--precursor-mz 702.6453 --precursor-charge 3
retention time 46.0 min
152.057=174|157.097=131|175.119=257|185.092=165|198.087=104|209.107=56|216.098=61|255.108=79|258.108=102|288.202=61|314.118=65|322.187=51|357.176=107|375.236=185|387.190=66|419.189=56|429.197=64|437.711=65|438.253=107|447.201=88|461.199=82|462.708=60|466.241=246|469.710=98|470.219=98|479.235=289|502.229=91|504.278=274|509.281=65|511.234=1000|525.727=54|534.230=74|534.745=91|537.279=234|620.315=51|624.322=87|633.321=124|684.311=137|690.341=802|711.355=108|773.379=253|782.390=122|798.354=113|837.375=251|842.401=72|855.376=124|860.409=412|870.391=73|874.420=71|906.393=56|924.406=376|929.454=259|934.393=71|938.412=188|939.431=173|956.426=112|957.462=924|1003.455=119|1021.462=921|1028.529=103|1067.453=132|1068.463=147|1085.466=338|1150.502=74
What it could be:
  GSALHAM(+15.99)NGTEPSM(+15.99)GEESIR - secure
Formula: C83H136N26O34S2; Calculated monoisotopic mass: 2104.9154 Da; Share of listed intensity explained: 80%; Backbone bonds with an ion: 16 of 19; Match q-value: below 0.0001; From protein: Elongation factor Tu (tuf1, Q5LMR5); Residues: 168-187; Protein's organism: Ruegeria pomeroyi; Measured neutral mass: 2104.914 Da
Labelled peaks: 175.119 -> y1 +R | 288.202 -> y2 +I | 375.236 -> y3 +S | 504.278 -> y4 +E | 633.321 -> y5 +E | 690.341 -> y6 +G | 837.375 -> y7 +M(+15.99) | 419.189 -> y7++ | 924.406 -> y8 +S | 462.708 -> y8++ | 1021.462 -> y9 +P | 511.234 -> y9++ | 1150.502 -> y10 +E | 216.098 -> b3 +GSA | 466.241 -> b5 +LH | 537.279 -> b6 +A | 684.311 -> b7 +M(+15.99) | 798.354 -> b8 +N | 855.376 -> b9 +G | 956.426 -> b10 +T | 1085.466 -> b11 +E | 773.379 -> y7-CH4SO | 387.190 -> y7-CH4SO++ | 860.409 -> y8-CH4SO | 906.393 -> y8-H2O | 957.462 -> y9-CH4SO | 1003.455 -> y9-H2O | 479.235 -> y9-CH4SO++ | 502.229 -> y9-H2O++ | 198.087 -> b3-H2O | 620.315 -> b7-CH4SO | 938.412 -> b10-H2O | 469.710 -> b10-H2O++ | 1067.453 -> b11-H2O | 534.230 -> b11-H2O++ | 509.281 -> a6 | 157.097 -> internal-PS-CO | 185.092 -> internal-PS | 322.187 -> internal-ALH | 1068.463 -> b11-H2O 13C

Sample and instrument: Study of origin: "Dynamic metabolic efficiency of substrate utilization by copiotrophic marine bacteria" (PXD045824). The study's record names Alteromonas macleodii and Ruegeria pomeroyi DSS-3. Recorded for this sample: strain: DSS-3; material: cells; medium: glucose + acetate. Digestion enzyme: trypsin. The measurements were made on Orbitrap Fusion.